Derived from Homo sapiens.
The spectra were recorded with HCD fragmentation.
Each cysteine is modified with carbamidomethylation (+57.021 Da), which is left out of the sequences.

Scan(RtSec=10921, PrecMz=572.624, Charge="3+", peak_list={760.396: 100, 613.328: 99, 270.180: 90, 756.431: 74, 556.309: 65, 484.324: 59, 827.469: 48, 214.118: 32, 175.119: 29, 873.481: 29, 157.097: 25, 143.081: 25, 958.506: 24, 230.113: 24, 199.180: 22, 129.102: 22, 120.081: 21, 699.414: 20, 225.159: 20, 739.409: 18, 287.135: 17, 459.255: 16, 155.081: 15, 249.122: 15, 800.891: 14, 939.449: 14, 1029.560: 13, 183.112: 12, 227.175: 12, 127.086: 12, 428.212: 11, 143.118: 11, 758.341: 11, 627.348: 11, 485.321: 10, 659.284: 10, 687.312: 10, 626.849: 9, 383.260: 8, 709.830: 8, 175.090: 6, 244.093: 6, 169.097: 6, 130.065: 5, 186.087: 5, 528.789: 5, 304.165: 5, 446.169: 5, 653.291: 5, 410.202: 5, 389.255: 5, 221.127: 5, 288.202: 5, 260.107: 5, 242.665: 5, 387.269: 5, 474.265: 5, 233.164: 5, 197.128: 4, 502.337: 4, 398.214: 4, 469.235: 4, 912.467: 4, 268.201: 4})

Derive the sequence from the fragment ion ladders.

The precursor sits at m/z 572.624 with charge 3+, so the neutral mass is 1714.850 Da.

Start at 19.018 (water plus a proton) and follow the y series from the C-terminus:
y1 175.119: +156.101 = R
y2 288.202: +113.083 = L/I
y3 387.269: +99.067 = V
y4 484.324: +97.055 = P
y6 699.414: +215.090 = a gap that could be N + T, or Q + S
y7 756.431: +57.017 = G
y8 827.469: +71.038 = A
y9 958.506: +131.037 = M
y10 1029.560: +71.054 = A
Gap from the last y ion to MH+: 686.30 = an unread stretch

Stepping through the b ions from the N-terminus, beginning from a proton (1.007):
b2 143.081: +142.074 = a mass that would fit A + A
b3 214.118: +71.037 = A
b5 428.212: +214.094 = a gap that could be D + V
b? 687.312: +259.100 = a gap that could be C(+57.02) + V, or M + Q
b? 758.341: +71.029 = A

So far the sequence reads <142.074>A<214.094><259.100>AMAG<215.090>PVLR, with masses in place of the unread parts. Read L as L or I.

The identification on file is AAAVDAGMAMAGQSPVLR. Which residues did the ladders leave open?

Gap 142.074 -> AA (142.074)
Gap 214.094 -> VD (214.095)
Gap 259.100 -> AGM (259.099)
Gap 215.090 -> QS (215.091)
Total: 1714.849 Da calculated, 1714.850 Da from the precursor.

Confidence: 0.99
Ion assignments:
  143.081 b2
  175.119 y1
  214.118 b3
  242.665 y4++
  244.093 DAG internal
  260.107 AGM internal
  288.202 y2
  387.269 y3
  410.202 b5-H2O
  428.212 b5
  484.324 y4
  687.312 b8
  699.414 y6
  739.409 y7-NH3
  756.431 y7
  758.341 b9
  827.469 y8
  958.506 y9
  1029.560 y10